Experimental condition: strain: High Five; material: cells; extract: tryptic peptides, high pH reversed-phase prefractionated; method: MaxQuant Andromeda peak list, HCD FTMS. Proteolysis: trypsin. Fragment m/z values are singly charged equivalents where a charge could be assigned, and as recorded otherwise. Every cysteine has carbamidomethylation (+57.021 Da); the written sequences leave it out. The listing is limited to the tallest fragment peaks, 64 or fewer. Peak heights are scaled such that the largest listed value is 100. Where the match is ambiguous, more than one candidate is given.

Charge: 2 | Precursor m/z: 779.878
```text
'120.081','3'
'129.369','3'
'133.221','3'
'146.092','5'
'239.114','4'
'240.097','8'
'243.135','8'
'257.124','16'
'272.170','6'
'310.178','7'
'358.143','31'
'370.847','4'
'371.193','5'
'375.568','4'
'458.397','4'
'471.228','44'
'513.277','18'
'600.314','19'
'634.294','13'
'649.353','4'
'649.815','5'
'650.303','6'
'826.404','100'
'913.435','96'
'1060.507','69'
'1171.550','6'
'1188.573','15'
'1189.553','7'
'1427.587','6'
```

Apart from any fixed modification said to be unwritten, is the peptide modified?
No, none to report.

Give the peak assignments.
272.17: y2 +PR | 513.28: y5 +PGS | 600.31: y6 +S | 826.40: y8 +PE | 913.44: y9 +S | 1060.51: y10 +F | 1188.57: y11 +Q | 243.14: b2 +LE | 371.19: b3 +Q | 1171.55: y11-NH3 | 649.82: y12-H2O++ | 650.30: y12-NH3++ | 257.12: int. QQ | 120.08: imm(F)

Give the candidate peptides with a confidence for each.
LEQQFSPESPGSPR [confident]

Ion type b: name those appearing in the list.
b2 and b3.

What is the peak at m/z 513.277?
The annotation at m/z 513.277 is y5, which stands for the last 5 residues (PGSPR), charge 1+.